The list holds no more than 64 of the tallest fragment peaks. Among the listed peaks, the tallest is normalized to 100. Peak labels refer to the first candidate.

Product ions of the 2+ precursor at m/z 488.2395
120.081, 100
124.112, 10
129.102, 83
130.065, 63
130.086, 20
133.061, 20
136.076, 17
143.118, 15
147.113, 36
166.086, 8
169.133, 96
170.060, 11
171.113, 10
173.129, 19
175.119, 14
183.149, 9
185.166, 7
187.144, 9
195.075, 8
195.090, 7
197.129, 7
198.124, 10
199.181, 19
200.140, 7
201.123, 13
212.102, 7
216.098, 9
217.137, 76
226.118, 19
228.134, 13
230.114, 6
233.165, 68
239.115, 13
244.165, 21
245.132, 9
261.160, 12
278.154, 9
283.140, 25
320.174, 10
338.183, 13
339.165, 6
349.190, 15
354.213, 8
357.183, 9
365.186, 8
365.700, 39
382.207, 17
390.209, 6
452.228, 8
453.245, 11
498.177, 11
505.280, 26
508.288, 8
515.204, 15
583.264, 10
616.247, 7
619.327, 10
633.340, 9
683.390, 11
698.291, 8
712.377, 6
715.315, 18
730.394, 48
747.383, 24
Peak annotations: 133.061 = y1 +N, 515.204 = y5, 616.247 = y6 +T, 715.315 = y7 +V, 261.160 = b2 +LF, 712.377 = b7, 498.177 = y5-NH3, 698.291 = y7-NH3, 233.165 = a2, 320.174 = internal VTH-H2O, 338.183 = internal VTH, 120.081 = immonium F
Top hit: LFVTHGGMN, good, 85%
Modifications: none
Explained intensity: 23%
Bond coverage: 5 of 8
Precursor neutral mass: 974.464 Da
Peptide ends: one end was not made by the enzyme
Order not fixed by the main ion series: L1-F2, H5-G7

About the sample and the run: Biological source: Mus musculus. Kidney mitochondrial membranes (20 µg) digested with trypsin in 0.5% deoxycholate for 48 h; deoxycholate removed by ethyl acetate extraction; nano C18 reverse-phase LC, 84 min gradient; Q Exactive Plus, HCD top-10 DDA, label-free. Sample conditions: material: kidney mitochondrial membranes; genotype: wild type; health: healthy; time: age 4-5 weeks. Protease used: trypsin. MS2 fragmentation method: HCD.